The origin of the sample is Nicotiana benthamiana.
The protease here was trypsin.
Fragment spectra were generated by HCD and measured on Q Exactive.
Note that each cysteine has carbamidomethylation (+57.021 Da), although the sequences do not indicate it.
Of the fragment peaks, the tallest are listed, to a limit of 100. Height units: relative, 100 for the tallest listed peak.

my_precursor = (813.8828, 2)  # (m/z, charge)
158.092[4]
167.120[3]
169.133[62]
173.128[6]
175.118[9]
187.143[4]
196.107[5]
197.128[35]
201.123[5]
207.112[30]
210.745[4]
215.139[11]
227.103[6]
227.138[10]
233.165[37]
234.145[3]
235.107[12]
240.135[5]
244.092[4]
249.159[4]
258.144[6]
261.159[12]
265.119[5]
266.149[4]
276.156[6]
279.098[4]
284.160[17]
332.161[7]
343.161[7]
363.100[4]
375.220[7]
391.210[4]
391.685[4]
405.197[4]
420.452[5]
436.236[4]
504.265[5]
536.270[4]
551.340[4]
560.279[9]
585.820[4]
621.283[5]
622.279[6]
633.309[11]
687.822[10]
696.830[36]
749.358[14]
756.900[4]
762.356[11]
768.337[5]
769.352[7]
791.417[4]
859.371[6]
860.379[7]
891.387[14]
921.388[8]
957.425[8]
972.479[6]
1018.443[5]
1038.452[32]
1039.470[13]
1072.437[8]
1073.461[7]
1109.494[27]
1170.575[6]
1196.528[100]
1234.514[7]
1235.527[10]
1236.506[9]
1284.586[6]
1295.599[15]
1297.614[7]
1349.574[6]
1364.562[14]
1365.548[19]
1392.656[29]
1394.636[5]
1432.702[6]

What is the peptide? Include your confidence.
AYPVSAFEEEEEVK
How sure: high, 90%
Not ruled out: AYPVSAFEEEEVEK [very low, 5%]

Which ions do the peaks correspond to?
375.220 [y3 +EVK], 504.265 [y4 +E], 633.309 [y5 +E], 762.356 [y6 +E], 891.387 [y7 +E], 1038.452 [y8 +F], 1109.494 [y9 +A], 1196.528 [y10 +S], 1295.599 [y11 +V], 1392.656 [y12 +P], 696.830 [y12^2], 235.107 [b2 +AY], 332.161 [b3 +P], 687.822 [y12-18^2], 769.352 [y13-18^2], 1234.514 [b11-18], 207.112 [a2], 169.133 [internal PV-28], 197.128 [internal PV], 240.135 [internal VSA-18], 258.144 [internal VSA], 266.149 [internal PVS-18], 284.160 [internal PVS], 1235.527 [b11-18 M+1]

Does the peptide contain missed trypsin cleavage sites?
No missed cleavages.

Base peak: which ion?
Identity of m/z 1196.528: y10 - the last 10 residues (SAFEEEEEVK), charge 1+.